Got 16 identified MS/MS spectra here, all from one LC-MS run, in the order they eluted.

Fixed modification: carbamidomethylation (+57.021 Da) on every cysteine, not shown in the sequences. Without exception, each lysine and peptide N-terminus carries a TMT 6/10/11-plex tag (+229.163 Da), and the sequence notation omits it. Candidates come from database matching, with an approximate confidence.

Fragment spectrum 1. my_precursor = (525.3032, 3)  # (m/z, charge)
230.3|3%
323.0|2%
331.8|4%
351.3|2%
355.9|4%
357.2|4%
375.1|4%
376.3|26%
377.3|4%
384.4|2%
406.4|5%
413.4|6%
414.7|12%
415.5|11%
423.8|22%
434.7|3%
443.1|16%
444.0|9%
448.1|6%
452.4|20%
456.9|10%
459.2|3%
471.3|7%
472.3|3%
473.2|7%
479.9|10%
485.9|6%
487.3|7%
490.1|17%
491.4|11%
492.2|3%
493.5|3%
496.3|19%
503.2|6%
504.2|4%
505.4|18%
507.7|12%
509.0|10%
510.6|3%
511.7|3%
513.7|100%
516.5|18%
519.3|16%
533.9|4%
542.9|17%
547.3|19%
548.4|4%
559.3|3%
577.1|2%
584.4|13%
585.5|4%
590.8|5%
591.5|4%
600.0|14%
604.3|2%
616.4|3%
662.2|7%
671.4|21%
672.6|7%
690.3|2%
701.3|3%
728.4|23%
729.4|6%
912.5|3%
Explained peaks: 376.3 (y1); 547.3 (y3); 662.2 (y4); 423.8 (y6++); 452.4 (y7++); 616.4 (y10++); 471.3 (b2); 584.4 (b3); 671.4 (b4); 728.4 (b5); 912.5 (b7); 456.9 (b7++); 542.9 (b9++); 600.0 (b10++); 414.7 (y6-H2O++); 505.4 (b8-H2O++); 519.3 (prec-H2O+++); 377.3 (y1 M+1); 548.4 (y3 M+1); 585.5 (b3 M+1); 729.4 (b5 M+1)
Leading candidate: LQLSGPSDGNK (prob. 99%)
Modifications: only the fixed ones
Order not shown by the fragments: P6-S7

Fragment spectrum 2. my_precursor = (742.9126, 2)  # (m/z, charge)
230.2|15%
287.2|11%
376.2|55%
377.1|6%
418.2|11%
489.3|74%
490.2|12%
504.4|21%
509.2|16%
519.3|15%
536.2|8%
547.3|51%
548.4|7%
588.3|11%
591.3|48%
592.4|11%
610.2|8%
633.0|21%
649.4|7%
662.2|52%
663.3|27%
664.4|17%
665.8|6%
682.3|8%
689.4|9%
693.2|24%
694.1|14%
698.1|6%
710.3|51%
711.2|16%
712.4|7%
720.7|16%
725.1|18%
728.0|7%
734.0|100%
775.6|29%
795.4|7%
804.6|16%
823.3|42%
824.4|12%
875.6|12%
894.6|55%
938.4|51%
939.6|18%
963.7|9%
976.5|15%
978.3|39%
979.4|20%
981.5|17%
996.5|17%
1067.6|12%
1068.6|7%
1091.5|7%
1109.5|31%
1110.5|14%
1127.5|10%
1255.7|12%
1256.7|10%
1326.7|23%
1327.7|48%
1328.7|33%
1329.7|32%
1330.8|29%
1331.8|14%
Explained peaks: 376.2 (y1); 504.4 (y2); 591.3 (y3); 662.2 (y4); 775.6 (y5); 938.4 (y6); 1067.6 (y7); 287.2 (b1); 418.2 (b2); 547.3 (b3); 710.3 (b4); 823.3 (b5); 894.6 (b6); 981.5 (b7); 1109.5 (b8); 1091.5 (b8-H2O); 519.3 (a3); 682.3 (a4); 795.4 (a5); 734.0 (prec-H2O++); 377.1 (y1 M+1); 548.4 (b3 M+1); 592.4 (y3 M+1); 663.3 (y4 M+1); 711.2 (b4 M+1); 824.4 (b5 M+1); 939.6 (y6 M+1); 1068.6 (y7 M+1); 1110.5 (b8 M+1)
Leading candidate: GMEYLASQK (prob. 99%)
Modifications: only the fixed ones
Order not shown by the fragments: none

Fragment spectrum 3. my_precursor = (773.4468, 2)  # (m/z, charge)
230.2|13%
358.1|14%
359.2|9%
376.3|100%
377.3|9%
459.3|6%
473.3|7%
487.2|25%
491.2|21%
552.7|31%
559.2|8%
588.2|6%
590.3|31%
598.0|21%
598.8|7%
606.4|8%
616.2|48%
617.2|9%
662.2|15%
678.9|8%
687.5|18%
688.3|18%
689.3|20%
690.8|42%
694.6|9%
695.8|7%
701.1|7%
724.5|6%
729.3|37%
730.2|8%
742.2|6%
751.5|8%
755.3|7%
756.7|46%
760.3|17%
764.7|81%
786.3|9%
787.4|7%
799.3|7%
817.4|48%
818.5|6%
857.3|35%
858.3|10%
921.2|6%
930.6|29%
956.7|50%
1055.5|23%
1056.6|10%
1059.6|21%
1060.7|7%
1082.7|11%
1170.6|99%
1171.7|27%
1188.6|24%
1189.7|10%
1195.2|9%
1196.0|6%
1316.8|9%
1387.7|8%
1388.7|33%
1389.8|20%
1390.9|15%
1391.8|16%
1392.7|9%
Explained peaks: 376.3 (y1); 491.2 (y2); 590.3 (y3); 689.3 (y4); 760.3 (y5); 817.4 (y6); 930.6 (y7); 1059.6 (y8); 1188.6 (y9); 358.1 (b1); 487.2 (b2); 616.2 (b3); 729.3 (b4); 786.3 (b5); 857.3 (b6); 1055.5 (b8); 1170.6 (b9); 473.3 (y2-H2O); 799.3 (y6-H2O); 459.3 (a2); 588.2 (a3); 764.7 (prec-H2O++); 377.3 (y1 M+1); 617.2 (b3 M+1); 730.2 (b4 M+1); 818.5 (y6 M+1); 858.3 (b6 M+1); 1056.6 (b8 M+1); 1060.7 (y8 M+1); 1171.7 (b9 M+1); 1189.7 (y9 M+1)
Leading candidate: QEELGAVVDK (prob. 99%)
Modifications: only the fixed ones
Order not shown by the fragments: none

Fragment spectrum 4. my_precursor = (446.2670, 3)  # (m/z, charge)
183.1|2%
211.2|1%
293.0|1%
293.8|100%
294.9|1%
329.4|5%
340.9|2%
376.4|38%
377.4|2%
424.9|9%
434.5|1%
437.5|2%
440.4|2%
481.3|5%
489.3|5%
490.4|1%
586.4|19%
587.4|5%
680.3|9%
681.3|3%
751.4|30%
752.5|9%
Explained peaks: 489.3 (y2); 586.4 (y3); 293.8 (y3++); 329.4 (y4++); 680.3 (b4); 340.9 (b4++); 751.4 (b5); 424.9 (b6++); 481.3 (b7++); 376.4 (b5++ or y1); 440.4 (prec-H2O+++); 490.4 (y2 M+1); 587.4 (y3 M+1); 681.3 (b4 M+1); 752.5 (b5 M+1)
Leading candidate: STDFAPIK (prob. 99%)
Modifications: only the fixed ones
Order not shown by the fragments: S1-F4

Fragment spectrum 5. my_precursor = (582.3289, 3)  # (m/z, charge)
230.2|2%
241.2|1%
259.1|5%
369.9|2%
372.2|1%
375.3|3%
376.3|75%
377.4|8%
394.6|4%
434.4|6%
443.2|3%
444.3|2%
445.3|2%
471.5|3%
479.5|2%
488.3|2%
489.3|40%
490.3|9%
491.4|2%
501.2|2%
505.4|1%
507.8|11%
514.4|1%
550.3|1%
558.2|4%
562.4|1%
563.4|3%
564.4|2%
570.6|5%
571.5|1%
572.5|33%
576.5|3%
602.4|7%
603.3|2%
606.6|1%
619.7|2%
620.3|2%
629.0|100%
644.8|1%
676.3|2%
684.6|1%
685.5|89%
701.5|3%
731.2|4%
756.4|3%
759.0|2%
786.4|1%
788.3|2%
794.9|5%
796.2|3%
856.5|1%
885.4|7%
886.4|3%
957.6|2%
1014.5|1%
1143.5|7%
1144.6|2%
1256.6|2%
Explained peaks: 376.3 (y1); 489.3 (y2); 602.4 (y3); 558.2 (b4); 756.4 (b6); 885.4 (b7); 443.2 (b7++); 507.8 (b8++); 1143.5 (b9); 572.5 (b9++); 629.0 (b10++); 685.5 (b11++); 434.4 (b7-H2O++); 563.4 (b9-H2O++); 576.5 (prec-H2O+++); 377.4 (y1 M+1); 490.3 (y2 M+1); 603.3 (y3 M+1); 886.4 (b7 M+1); 1144.6 (b9 M+1)
Leading candidate: DVGGPTEEELLK (prob. 99%)
Modifications: only the fixed ones
Order not shown by the fragments: D1-G4, P5-T6

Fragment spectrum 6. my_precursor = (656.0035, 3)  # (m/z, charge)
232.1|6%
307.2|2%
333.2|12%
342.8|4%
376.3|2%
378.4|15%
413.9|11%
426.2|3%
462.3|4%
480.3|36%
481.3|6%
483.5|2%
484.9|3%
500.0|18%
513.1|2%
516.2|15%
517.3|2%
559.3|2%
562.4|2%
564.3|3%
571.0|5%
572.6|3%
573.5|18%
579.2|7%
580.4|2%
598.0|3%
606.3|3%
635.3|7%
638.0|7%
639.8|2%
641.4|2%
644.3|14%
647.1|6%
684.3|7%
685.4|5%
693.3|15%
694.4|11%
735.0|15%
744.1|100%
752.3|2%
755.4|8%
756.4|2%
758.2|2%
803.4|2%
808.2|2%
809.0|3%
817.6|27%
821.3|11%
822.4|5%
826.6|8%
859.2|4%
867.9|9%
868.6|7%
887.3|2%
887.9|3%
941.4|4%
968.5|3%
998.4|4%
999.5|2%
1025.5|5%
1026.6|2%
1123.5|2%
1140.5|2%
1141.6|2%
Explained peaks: 232.1 (y2); 333.2 (y3); 480.3 (y4); 579.2 (y5); 693.3 (y6); 821.3 (y7); 968.5 (y8); 1025.5 (y9); 1140.5 (y10); 606.3 (y11++); 516.2 (b4); 684.3 (b6); 755.4 (b7); 378.4 (b7++); 413.9 (b8++); 941.4 (b9); 998.4 (b10); 500.0 (b10++); 573.5 (b11++); 744.1 (b14++); 817.6 (b15++); 867.9 (b16++); 803.4 (y7-H2O); 564.3 (b11-H2O++); 735.0 (b14-H2O++); 481.3 (y4 M+1); 517.3 (b4 M+1); 756.4 (b7 M+1); 822.4 (y7 M+1); 999.5 (b10 M+1); 1026.6 (y9 M+1)
Leading candidate: ASGAPAAADGFQNVFTGR (prob. 99%)
Modifications: only the fixed ones
Order not shown by the fragments: A1-A4, P5-A6, G17-R18

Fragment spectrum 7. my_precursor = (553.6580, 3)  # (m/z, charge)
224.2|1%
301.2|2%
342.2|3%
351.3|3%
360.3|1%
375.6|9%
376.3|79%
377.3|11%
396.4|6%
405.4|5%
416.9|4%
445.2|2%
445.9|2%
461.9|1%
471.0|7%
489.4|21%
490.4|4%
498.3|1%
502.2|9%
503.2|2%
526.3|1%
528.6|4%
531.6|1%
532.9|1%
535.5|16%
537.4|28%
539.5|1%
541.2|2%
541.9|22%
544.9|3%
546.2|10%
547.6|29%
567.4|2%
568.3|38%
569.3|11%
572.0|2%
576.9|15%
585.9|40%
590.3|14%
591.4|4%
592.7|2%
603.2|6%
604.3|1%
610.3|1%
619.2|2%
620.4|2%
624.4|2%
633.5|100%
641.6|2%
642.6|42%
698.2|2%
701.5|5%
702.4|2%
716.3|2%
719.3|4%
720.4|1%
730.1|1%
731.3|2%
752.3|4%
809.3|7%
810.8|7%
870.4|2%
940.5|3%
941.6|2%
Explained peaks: 376.3 (y1); 489.4 (y2); 590.3 (y3); 719.3 (y4); 546.2 (y8++); 301.2 (b1); 568.3 (b4); 752.3 (b6); 809.3 (b7); 405.4 (b7++); 940.5 (b8); 471.0 (b8++); 535.5 (b9++); 585.9 (b10++); 642.6 (b11++); 701.5 (y4-H2O); 537.4 (y8-H2O++); 576.9 (b10-H2O++); 633.5 (b11-H2O++); 547.6 (prec-H2O+++); 377.3 (y1 M+1); 490.4 (y2 M+1); 569.3 (b4 M+1); 591.4 (y3 M+1); 702.4 (y4-H2O M+1); 720.4 (y4 M+1); 941.6 (b8 M+1)
Leading candidate: APGIPSGMETLK (prob. 99%)
Modifications: only the fixed ones
Order not shown by the fragments: P2-I4, P5-S6

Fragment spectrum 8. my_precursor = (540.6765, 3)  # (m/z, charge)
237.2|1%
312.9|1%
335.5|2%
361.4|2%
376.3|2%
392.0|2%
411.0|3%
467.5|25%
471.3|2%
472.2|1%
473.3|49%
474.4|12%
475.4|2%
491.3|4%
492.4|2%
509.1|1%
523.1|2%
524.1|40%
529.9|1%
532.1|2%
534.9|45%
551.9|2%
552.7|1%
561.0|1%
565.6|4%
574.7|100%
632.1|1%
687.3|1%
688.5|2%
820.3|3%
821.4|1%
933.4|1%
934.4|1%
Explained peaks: 376.3 (y1); 473.3 (y2); 820.3 (b6); 411.0 (b6++); 467.5 (b7++); 524.1 (b8++); 574.7 (b9++); 534.9 (prec-H2O+++); 474.4 (y2 M+1); 821.4 (b6 M+1)
Leading candidate: EAPPPVLLTPK (prob. 99%)
Modifications: only the fixed ones
Order not shown by the fragments: E1-V6

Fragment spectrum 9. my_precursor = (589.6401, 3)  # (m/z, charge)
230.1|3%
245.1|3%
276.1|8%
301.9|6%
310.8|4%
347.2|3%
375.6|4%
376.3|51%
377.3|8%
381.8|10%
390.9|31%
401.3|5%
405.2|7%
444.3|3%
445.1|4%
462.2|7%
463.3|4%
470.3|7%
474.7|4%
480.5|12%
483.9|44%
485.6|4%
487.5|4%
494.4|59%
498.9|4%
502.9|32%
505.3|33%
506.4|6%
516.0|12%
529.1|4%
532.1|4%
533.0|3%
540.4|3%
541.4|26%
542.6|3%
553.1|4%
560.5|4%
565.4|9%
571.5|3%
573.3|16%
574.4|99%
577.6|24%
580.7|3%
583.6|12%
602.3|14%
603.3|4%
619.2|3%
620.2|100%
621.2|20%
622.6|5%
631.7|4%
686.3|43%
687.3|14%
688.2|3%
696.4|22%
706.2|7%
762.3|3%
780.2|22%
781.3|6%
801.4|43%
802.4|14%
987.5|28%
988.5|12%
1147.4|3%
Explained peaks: 376.3 (y1); 505.3 (y2); 620.2 (y3); 780.2 (y4); 390.9 (y4++); 483.9 (y5++); 541.4 (y6++); 573.3 (b3); 686.3 (b4); 801.4 (b5); 401.3 (b5++); 987.5 (b6); 494.4 (b6++); 1147.4 (b7); 574.4 (b7++); 631.7 (b8++); 696.4 (b9++); 602.3 (y3-H2O); 762.3 (y4-H2O); 565.4 (b7-H2O++); 583.6 (prec-H2O+++); 377.3 (y1 M+1); 506.4 (y2 M+1); 621.2 (y3 M+1); 687.3 (b4 M+1); 781.3 (y4 M+1); 802.4 (b5 M+1); 988.5 (b6 M+1)
Leading candidate: ETLIDWCDEK (prob. 99%)
Modifications: only the fixed ones
Order not shown by the fragments: E1-L3

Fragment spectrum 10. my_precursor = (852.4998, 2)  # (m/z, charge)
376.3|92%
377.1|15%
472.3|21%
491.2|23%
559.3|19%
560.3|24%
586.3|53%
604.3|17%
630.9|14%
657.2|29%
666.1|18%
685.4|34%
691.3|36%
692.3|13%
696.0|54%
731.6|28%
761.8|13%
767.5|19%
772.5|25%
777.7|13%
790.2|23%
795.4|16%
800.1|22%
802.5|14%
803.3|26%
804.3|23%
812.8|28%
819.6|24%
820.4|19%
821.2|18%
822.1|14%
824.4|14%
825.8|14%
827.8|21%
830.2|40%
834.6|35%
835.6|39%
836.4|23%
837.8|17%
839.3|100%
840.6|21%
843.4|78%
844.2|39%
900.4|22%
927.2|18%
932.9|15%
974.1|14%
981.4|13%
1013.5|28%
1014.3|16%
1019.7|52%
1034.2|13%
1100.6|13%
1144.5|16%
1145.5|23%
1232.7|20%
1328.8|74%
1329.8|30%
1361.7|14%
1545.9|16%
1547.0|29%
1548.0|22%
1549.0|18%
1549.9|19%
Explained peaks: 376.3 (y1); 491.2 (y2); 604.3 (y3); 691.3 (y4); 1019.7 (y7); 1232.7 (y9); 1361.7 (y10); 472.3 (b2); 586.3 (b3); 685.4 (b4); 772.5 (b5); 900.4 (b6); 1013.5 (b7); 1100.6 (b8); 1328.8 (b10); 843.4 (prec-H2O++); 377.1 (y1 M+1); 692.3 (y4 M+1); 1014.3 (b7 M+1); 1329.8 (b10 M+1)
Leading candidate: LENVSQLSLDK (prob. 99%)
Modifications: only the fixed ones
Order not shown by the fragments: none

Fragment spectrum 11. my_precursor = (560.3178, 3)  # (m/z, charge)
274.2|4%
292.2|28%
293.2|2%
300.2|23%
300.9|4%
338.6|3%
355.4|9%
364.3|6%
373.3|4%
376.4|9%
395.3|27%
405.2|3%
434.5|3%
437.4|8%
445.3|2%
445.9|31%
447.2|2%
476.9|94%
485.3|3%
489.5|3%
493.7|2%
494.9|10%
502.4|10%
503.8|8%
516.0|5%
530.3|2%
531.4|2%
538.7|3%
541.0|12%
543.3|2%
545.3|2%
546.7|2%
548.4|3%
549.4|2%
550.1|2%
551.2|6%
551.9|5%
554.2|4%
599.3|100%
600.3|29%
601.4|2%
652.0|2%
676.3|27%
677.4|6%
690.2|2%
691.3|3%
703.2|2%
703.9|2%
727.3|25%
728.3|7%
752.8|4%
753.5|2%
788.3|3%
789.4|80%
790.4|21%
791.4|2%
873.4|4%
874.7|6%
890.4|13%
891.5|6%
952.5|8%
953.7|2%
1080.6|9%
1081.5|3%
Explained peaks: 274.2 (y2); 373.3 (y3); 599.3 (y5); 300.2 (y5++); 727.3 (y6); 364.3 (y6++); 890.4 (y7); 445.9 (y7++); 502.4 (y8++); 676.3 (b4); 789.4 (b5); 395.3 (b5++); 952.5 (b6); 476.9 (b6++); 1080.6 (b7); 541.0 (b7++); 485.3 (y4-NH3); 355.4 (y6-H2O++); 873.4 (y7-NH3); 600.3 (y5 M+1); 677.4 (b4 M+1); 728.3 (y6 M+1); 790.4 (b5 M+1); 891.5 (y7 M+1); 953.7 (b6 M+1); 1081.5 (b7 M+1)
Leading candidate: GFELLYQPEVVR (prob. 99%)
Modifications: only the fixed ones
Order not shown by the fragments: G1-L4, P8-E9, V11-R12

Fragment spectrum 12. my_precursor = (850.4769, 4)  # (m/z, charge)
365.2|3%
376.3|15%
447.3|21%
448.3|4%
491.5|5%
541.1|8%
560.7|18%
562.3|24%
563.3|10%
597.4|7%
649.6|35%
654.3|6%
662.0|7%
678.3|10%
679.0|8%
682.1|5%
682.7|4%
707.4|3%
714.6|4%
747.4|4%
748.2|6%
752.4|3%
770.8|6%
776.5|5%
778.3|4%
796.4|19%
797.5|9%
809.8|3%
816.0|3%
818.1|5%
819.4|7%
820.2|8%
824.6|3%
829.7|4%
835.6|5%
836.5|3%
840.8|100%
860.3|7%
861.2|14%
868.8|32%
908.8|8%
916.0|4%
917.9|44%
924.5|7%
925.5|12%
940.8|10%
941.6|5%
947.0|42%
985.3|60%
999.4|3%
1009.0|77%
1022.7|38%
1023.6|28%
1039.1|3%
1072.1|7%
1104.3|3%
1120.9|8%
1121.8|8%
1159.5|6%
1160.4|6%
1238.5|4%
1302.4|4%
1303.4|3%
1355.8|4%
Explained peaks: 447.3 (y2); 562.3 (y3); 649.6 (y4); 796.4 (y5); 925.5 (y6); 1159.5 (y8); 1355.8 (y10); 678.3 (y10++); 1039.1 (y15++); 654.3 (b4); 597.4 (b9++); 662.0 (b10++); 840.8 (b11++); 1022.7 (b15++); 1120.9 (b17++); 1302.4 (b20++); 868.8 (b20+++); 917.9 (b21+++); 947.0 (b22+++); 985.3 (b23+++); 1009.0 (b24+++); 541.1 (b3 or b8++); 448.3 (y2 M+1); 563.3 (y3 M+1); 797.5 (y5 M+1)
Leading candidate: SSHLPTEVIEKPPAVPVSFEFSDAK (prob. 99%)
Modifications: only the fixed ones
Order not shown by the fragments: S1-L4, P5-I9, P12-V15, P16-V17, S18-F19

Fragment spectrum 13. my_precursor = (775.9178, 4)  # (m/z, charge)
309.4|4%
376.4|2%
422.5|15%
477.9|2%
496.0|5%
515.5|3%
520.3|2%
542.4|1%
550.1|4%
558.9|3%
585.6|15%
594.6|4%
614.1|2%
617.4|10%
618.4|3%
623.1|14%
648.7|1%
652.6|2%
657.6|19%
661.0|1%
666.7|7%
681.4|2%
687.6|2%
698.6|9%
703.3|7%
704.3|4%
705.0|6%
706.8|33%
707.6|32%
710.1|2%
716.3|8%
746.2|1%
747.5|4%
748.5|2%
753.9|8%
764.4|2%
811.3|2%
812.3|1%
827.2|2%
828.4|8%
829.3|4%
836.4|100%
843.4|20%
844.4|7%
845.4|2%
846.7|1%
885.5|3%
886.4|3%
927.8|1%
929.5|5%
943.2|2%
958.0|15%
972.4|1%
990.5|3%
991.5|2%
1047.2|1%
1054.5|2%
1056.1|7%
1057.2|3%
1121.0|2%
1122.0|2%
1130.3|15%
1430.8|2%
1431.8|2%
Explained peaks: 617.4 (y4); 309.4 (y4++); 843.4 (y6); 422.5 (y6++); 990.5 (y7); 496.0 (y7++); 836.4 (y13++); 885.5 (y14++); 958.0 (y16++); 703.3 (b5); 623.1 (b12++); 716.3 (b14++); 657.6 (b13-H2O++); 706.8 (b14-H2O++); 618.4 (y4 M+1); 704.3 (b5 M+1); 844.4 (y6 M+1); 991.5 (y7 M+1)
Leading candidate: VVGSMPTAGSAGSVPENLNLFPEPGSK (prob. 90%)
Modifications: only the fixed ones
Order not shown by the fragments: V1-M5, P6-A11, P15-L20, P22-E23, P24-K27

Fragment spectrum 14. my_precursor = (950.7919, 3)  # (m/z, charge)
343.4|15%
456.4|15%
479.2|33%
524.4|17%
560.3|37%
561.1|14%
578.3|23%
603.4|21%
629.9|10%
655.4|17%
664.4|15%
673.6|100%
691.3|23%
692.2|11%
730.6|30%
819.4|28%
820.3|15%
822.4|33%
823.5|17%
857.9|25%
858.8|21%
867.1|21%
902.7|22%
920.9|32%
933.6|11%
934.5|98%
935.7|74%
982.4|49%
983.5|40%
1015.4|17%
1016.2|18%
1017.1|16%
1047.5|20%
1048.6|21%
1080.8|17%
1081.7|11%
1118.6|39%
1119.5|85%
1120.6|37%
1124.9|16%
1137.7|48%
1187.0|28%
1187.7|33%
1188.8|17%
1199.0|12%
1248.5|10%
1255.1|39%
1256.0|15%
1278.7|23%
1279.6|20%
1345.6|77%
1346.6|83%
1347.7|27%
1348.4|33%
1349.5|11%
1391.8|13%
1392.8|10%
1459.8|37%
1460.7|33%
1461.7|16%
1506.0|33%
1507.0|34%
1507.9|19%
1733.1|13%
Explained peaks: 479.2 (y4); 578.3 (y5); 691.3 (y6); 822.4 (y7); 982.4 (y8); 1119.5 (y9); 1248.5 (y10); 1345.6 (y11); 673.6 (y11++); 1459.8 (y12); 730.6 (y12++); 867.1 (y14++); 902.7 (y15++); 1124.9 (y19++); 456.4 (b2); 603.4 (b3); 819.4 (b5); 934.5 (b6); 1047.5 (b7); 524.4 (b7++); 1118.6 (b8); 1278.7 (b9); 1391.8 (b10); 1015.4 (b15++); 1080.8 (b16++); 1187.0 (b18++); 664.4 (y11-H2O++); 692.2 (y6 M+1); 820.3 (b5 M+1); 823.5 (y7 M+1); 935.7 (b6 M+1); 1120.6 (y9 M+1); 1279.6 (b9 M+1); 1392.8 (b10 M+1); 1460.7 (y12 M+1)
Leading candidate: ILFTDDIACINPEHCMLVCGSR (prob. 99%)
Modifications: only the fixed ones
Order not shown by the fragments: I1-L2, T4-D5, C19-R22

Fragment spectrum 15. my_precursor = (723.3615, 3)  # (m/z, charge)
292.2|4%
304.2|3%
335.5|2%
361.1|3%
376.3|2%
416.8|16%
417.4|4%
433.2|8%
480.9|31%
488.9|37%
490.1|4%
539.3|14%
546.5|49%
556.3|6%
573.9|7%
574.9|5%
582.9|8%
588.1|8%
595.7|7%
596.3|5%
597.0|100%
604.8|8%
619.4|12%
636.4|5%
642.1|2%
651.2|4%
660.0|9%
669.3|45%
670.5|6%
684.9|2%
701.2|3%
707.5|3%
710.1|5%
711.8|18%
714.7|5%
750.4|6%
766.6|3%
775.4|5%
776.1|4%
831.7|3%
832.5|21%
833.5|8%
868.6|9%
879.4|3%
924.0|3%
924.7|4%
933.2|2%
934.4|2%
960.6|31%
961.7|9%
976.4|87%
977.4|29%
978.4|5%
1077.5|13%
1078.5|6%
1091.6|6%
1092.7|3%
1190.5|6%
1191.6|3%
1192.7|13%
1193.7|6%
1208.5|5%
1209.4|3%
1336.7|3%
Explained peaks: 304.2 (y2); 433.2 (y3); 619.4 (y4); 879.4 (y6); 976.4 (y7); 488.9 (y7++); 1077.5 (y8); 1208.5 (y9); 604.8 (y9++); 1336.7 (y10); 669.3 (y10++); 556.3 (b3); 832.5 (b5); 416.8 (b5++); 960.6 (b6); 480.9 (b6++); 1091.6 (b7); 546.5 (b7++); 1192.7 (b8); 597.0 (b8++); 775.4 (b11++); 868.6 (b12++); 1190.5 (y9-H2O); 660.0 (y10-H2O++); 636.4 (b9-H2O++); 924.0 (b13-H2O++); 539.3 (y8++ or b3-NH3); 833.5 (b5 M+1); 961.7 (b6 M+1); 977.4 (y7 M+1); 1078.5 (y8 M+1); 1092.7 (b7 M+1); 1191.6 (y9-H2O M+1); 1193.7 (b8 M+1); 1209.4 (y9 M+1)
Leading candidate: VINLYQMTPEMWEER (prob. 99%)
Modifications: only the fixed ones
Order not shown by the fragments: V1-N3, L4-Y5, E10-M11, E14-R15

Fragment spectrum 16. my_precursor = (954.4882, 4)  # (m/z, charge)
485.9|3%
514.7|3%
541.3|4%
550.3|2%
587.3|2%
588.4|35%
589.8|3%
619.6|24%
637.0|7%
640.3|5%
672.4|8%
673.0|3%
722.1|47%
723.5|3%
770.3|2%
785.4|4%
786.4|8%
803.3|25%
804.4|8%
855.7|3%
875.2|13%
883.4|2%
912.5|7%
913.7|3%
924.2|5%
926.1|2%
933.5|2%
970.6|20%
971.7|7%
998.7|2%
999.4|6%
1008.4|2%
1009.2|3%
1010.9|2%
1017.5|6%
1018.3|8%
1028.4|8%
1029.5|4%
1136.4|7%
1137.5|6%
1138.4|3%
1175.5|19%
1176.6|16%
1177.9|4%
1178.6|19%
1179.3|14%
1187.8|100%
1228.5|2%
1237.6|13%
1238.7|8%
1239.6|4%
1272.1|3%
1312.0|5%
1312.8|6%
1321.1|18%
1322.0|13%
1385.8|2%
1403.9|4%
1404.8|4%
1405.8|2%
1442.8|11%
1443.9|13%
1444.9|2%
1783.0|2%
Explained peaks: 970.6 (y8); 485.9 (y8++); 1237.6 (y11); 619.6 (y11++); 912.5 (y17++); 1017.5 (y19++); 1272.1 (y24++); 1321.1 (y25++); 803.3 (b6); 1028.4 (b8); 1175.5 (b9); 672.4 (b11++); 1442.8 (b12); 722.1 (b12++); 785.4 (b6-H2O); 786.4 (b6-NH3); 883.4 (b7-NH3); 588.4 (b9++ or b4); 1178.6 (y22-NH3++ or y22-H2O++); 804.4 (b6 M+1); 971.7 (y8 M+1); 1029.5 (b8 M+1); 1176.6 (b9 M+1); 1238.7 (y11 M+1)
Leading candidate: GDGESQPQFPAVPLEPLPTTEGTPGLPLQQAEER (prob. 90%)
Modifications: only the fixed ones
Order not shown by the fragments: G1-Q6, P7-Q8, P13-E15, P16-L17, P18-T23, P24-L26, P27-R34

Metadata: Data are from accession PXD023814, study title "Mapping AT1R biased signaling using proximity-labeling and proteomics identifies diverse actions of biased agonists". Species: Homo sapiens. Recorded for this sample: material: cells (streptavidin-enriched proximity-labeled proteins); genotype: doxycycline-inducible AT1R-APEX overexpression; extract: biotin-streptavidin enrichment; method: TMT multiplexed labeling, Orbitrap. enzyme=trypsin. For these spectra the fragmentation method was CID. Low-resolution MS/MS; allow 0.5 m/z on fragment masses.